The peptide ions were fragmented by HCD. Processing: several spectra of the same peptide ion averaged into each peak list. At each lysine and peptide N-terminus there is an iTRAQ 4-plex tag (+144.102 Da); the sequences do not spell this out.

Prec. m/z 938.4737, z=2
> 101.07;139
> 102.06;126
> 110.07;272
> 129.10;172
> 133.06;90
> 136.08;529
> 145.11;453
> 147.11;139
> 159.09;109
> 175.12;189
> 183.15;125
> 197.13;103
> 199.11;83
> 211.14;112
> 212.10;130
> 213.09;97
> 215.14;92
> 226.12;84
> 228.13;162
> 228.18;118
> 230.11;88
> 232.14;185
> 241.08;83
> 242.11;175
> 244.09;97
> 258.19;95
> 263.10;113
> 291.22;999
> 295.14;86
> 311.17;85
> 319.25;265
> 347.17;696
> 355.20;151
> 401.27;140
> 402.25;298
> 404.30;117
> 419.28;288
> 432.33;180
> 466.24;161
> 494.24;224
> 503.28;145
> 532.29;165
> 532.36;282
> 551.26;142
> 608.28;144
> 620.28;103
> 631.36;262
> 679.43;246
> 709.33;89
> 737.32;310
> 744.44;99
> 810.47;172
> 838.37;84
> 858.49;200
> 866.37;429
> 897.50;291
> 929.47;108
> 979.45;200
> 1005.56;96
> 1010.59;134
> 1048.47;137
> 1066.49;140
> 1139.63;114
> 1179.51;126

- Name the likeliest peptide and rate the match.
  SDFGGEELSMFLQK
Conf.: 0.99

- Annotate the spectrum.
  291.22 -> y(1); 347.17 -> b(2); 145.11 -> intact tag; 866.37 -> b(7); 737.32 -> b(6); 402.25 -> y(2)-NH3; 897.50 -> y(6); 419.28 -> y(2); 532.36 -> y(3); 679.43 -> y(4); 494.24 -> b(3); 979.45 -> b(8); 232.14 -> b(1); 810.47 -> y(5); 466.24 -> a(3); 608.28 -> b(5); 551.26 -> b(4); 1066.49 -> b(9); 401.27 -> y(2)-H2O; 101.07 -> imm(Q); 1048.47 -> b(9)-H2O; 1010.59 -> y(7); 102.06 -> imm(E); 1179.51 -> b(10)-H2O; 1139.63 -> y(8); 263.10 -> DF internal; 929.47 -> prec-H2O^2; 244.09 -> GGE internal; 709.33 -> a(6); 838.37 -> a(7)